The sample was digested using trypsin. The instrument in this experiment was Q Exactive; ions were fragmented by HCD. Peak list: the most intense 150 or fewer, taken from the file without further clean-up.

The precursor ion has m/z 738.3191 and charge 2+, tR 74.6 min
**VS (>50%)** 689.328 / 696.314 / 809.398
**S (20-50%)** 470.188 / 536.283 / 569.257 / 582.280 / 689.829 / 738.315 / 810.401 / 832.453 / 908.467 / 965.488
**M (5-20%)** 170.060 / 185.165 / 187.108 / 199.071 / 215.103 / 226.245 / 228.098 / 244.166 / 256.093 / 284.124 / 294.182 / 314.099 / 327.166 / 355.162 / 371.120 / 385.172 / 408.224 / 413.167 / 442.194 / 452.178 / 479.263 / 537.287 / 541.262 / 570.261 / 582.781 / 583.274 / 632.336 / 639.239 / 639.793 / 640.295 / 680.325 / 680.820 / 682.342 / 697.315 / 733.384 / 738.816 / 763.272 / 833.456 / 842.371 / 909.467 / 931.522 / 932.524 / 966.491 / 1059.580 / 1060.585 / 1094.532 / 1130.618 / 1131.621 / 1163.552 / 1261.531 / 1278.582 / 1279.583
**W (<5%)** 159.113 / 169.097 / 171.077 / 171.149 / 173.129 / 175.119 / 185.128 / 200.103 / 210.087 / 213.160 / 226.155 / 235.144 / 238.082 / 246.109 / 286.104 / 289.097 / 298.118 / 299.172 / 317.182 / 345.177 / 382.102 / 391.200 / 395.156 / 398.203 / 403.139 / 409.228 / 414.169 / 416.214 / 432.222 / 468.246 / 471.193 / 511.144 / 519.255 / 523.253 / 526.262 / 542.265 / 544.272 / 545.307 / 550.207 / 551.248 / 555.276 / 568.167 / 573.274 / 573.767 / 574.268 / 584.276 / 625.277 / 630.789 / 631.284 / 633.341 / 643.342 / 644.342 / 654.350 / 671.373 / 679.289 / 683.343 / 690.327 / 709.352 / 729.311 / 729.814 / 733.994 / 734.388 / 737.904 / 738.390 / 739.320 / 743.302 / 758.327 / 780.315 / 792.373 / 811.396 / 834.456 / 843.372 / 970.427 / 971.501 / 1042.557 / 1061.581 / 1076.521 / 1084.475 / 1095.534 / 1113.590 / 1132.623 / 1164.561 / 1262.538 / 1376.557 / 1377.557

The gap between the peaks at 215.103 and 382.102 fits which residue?
A gap of 166.999 fits serine (S) with phosphorylation, residue mass 166.998.

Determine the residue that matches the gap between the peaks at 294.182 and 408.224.
The gap comes to 114.042. The residue that fits is asparagine (N), residue mass 114.043.

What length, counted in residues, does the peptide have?
13 residues long.

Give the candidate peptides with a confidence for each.
* VDS[+79.9663]EGVLC[+57.0215]GANFK | 99%

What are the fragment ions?
ion	m/z
y2	294.182
y3	408.224
y4	479.263
y5	536.283
y6	696.314
y7	809.398
y8	908.467
y9	965.488
y10	1094.532
y11	1261.531
y12	1376.557
b2	215.103
b3	382.102
b4	511.144
b5	568.167
b7	780.315
y3-NH3	391.200
y5-NH3	519.255
y6-NH3	679.289
y7-NH3	792.373
y10-H2O	1076.521
y11-H3PO4	1163.552
y11-H3PO4^2+	582.280
y12-H3PO4	1278.582
y12-H3PO4^2+	639.793
b3-H3PO4	284.124
b4-H3PO4	413.167
b5-H3PO4	470.188
b6-H3PO4	569.257
b7-H3PO4	682.342
b8-H3PO4	842.371
b10-H3PO4	970.427
b11-H3PO4	1084.475
a2	187.108
p-H3PO4^2+	689.328
p-H2O^2+	729.311
p^2+	738.315
VL-CO internal	185.165
VL internal	213.160
C[+57.0215]GA internal	289.097
C[+57.0215]GAN internal	403.139
y3 M+1	409.228
b4-H3PO4 M+1	414.169
b5-H3PO4 M+1	471.193
y5 M+1	537.287
b6-H3PO4 M+1	570.261
y11-H3PO4^2+ M+1	582.781
y12-H3PO4^2+ M+1	640.295
b7-H3PO4 M+1	683.343
p-H3PO4^2+ M+1	689.829
p-H3PO4^2+ M+2	690.327
y6 M+1	697.315
p-H2O^2+ M+1	729.814
p^2+ M+1	738.816
p^2+ M+2	739.320
y7 M+1	810.401
b8-H3PO4 M+1	843.372
y8 M+1	909.467
y9 M+1	966.491
y10 M+1	1095.534
y11-H3PO4 M+1	1164.561
y11 M+1	1262.538
y12-H3PO4 M+1	1279.583
y12 M+1	1377.557
Likely co-fragmented peptide: ASSVAQVVTSLQER [z=2] - y1 175.119, b3 246.109, b4 345.177, b5 416.214, y3 432.222, b6 544.272, y4 545.307, y5 632.336, b7 643.342, y6 733.384, y7 832.453, y8 931.522, y9 1059.580, y10 1130.618